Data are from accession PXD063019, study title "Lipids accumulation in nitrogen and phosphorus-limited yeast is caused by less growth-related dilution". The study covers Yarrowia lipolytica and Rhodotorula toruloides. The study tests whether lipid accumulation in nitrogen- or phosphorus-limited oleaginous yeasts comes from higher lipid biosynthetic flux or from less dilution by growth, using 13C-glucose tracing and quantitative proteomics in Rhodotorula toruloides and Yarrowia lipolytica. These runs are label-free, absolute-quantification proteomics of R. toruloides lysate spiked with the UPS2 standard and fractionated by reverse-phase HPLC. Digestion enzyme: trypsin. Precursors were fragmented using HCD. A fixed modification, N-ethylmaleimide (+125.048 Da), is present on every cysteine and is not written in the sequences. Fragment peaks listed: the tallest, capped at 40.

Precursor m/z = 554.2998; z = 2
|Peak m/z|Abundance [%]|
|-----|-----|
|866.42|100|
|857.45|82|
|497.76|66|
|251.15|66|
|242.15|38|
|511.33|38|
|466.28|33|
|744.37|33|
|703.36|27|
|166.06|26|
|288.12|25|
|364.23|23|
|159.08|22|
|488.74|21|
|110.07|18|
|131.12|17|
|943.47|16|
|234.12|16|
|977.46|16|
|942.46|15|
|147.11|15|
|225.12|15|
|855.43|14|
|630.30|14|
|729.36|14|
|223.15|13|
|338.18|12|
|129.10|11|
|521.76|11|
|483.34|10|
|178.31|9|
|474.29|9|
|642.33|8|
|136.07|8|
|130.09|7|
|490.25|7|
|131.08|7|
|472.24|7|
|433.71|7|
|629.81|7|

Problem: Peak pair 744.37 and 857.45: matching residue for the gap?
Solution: Gap 113.08: leucine or isoleucine (L/I), residue mass 113.08.

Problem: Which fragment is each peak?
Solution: y1 at 147.11, y3 at 466.28, y5 at 744.37, y6 at 857.45, y7 2+ at 497.76, b2 at 251.15, b3 at 364.23, b5 at 642.33, y1-H2O at 129.10, y1-NH3 at 130.09, b7-H2O 2+ at 472.24, a2 at 223.15, H immonium at 110.07, Y immonium at 136.07

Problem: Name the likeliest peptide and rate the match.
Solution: IHLYDYRK (prob. 99%)

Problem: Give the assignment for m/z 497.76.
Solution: You are looking at y7 2+ at m/z 497.76, which corresponds to the last 7 residues (HLYDYRK), charge 2+.

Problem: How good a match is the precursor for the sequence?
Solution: Expected m/z 554.3009; deviation -2.0 ppm.

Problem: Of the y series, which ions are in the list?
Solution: y1, y3, y5, y6 and y7.

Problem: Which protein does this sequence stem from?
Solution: Nucleolar protein 56 (Rt10032_c02g1152, A0A511KAY1, Rhodotorula toruloides), residues 310 to 317; it is shared, with other genes numbering 2.